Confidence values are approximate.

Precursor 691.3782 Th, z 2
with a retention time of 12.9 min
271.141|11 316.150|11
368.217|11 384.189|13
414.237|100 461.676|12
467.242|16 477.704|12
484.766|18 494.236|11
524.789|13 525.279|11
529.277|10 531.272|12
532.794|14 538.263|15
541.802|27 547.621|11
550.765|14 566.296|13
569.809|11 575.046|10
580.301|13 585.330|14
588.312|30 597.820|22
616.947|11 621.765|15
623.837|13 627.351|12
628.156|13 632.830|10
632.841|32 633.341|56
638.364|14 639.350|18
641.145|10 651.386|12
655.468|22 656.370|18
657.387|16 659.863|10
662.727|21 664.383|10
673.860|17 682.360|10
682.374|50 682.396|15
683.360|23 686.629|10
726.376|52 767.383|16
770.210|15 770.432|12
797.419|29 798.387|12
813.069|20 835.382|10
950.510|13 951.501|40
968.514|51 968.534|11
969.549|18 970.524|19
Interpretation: QAAKSVAPTNPQAV (highly likely)
Formula: C59H100N18O20; Share of listed intensity explained: 46%; Backbone bonds with an ion: 6 of 13; From protein: Large ribosomal subunit protein bL9m (Mrpl9, Q99N94); Residues: 252-265; Species: Mus musculus; Precursor neutral mass: 1380.742 Da; Order not shown by the fragments: K4-V6, P8-N10, P11-A13
Explained peaks:
271.141 → b3+
368.217 → b8-H2O++
384.189 → internal APTN
414.237 → y4+
484.766 → b10++
538.263 → internal PTNPQ
585.330 → b6+
588.312 → b12-H2O++
623.837 → b13-H2O++
627.351 → y13++
632.841 → b13++
638.364 → b7-H2O+
639.350 → b7-NH3+
656.370 → b7+
682.374 → p-H2O++
726.376 → y7+
797.419 → y8+
950.510 → b10-H2O+
951.501 → b10-NH3+
968.514 → b10+

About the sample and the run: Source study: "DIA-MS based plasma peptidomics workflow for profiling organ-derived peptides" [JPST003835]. The sample derives from Mus musculus. Experimental condition: material: liver; extract: endogenous peptide extract. Protease treatment was omitted before the peptides were measured. Instrument = timsTOF HT.